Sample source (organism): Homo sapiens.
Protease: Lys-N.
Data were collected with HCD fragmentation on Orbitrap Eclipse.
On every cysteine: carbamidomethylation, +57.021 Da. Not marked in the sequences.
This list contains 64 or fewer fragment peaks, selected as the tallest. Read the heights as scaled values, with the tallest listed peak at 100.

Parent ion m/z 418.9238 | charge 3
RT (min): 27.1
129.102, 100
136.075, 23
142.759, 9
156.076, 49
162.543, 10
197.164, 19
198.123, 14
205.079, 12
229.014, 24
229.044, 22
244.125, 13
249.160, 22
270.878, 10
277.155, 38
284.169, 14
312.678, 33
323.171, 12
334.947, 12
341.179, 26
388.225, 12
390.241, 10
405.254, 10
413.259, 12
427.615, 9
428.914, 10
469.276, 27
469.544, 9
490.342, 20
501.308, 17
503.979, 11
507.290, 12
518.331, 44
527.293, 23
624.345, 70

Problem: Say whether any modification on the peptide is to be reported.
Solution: No.

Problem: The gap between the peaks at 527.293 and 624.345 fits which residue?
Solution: Gap 97.052: proline (P), residue mass 97.053.

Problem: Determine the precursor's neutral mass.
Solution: Neutral mass = 3 × (m/z − 1.00728) = 1253.750 Da.

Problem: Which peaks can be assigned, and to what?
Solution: 136.075 imm. Y, 156.076 y(1), 198.123 y(3)-NH3++, 249.160 IY-CO internal, 277.155 IY internal, 284.169 y(2), 312.678 y(5)++, 341.179 PDK internal, 388.225 b(3)-NH3, 469.276 PDKK internal, 501.308 b(4)-NH3, 507.290 y(8)++, 518.331 b(4), 527.293 y(4), 624.345 y(5)

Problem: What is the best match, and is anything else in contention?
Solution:
1) KIYLLPDKKH - secure, 99%

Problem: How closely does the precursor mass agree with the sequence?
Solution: We calculate m/z 418.9238, so the error is 0.0 ppm.

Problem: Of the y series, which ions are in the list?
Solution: y1, y2, y4, y5 and y8.